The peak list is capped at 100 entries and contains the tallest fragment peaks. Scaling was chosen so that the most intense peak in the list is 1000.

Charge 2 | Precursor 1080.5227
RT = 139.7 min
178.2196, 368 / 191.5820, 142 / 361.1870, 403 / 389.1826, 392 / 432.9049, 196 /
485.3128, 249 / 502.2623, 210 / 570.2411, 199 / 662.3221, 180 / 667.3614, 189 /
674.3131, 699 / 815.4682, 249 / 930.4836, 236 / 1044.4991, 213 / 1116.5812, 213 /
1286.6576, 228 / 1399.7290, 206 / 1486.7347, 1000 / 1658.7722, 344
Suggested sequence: PSGFLGDPC[Carbamidomethyl]LWDQAEQVLK
Posterior probability: 90%
Mass error: -2.3 ppm
Bond coverage: 6 of 18
Protein match: Threonine--tRNA ligase, mitochondrial (TARS2, Q9BW92)
Residues: 498-516
Measured neutral mass: 2159.031 Da
Peak identities: y7 815.4682, y8 930.4836, y9 1116.5812, y12 1486.7347, y14 1658.7722, b4 389.1826, b5 502.2623, b7 674.3131, b10 1044.4991, a4 361.1870

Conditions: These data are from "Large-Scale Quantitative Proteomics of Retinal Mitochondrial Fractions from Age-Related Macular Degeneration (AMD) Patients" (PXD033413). The material is from Homo sapiens. Experimental condition: material: retinal pigment epithelium, organelle-enriched fraction; clinical group: early AMD (Minnesota Grading System stage 2). Proteolysis: trypsin. The experiment used Orbitrap Fusion Lumos as its mass spectrometer.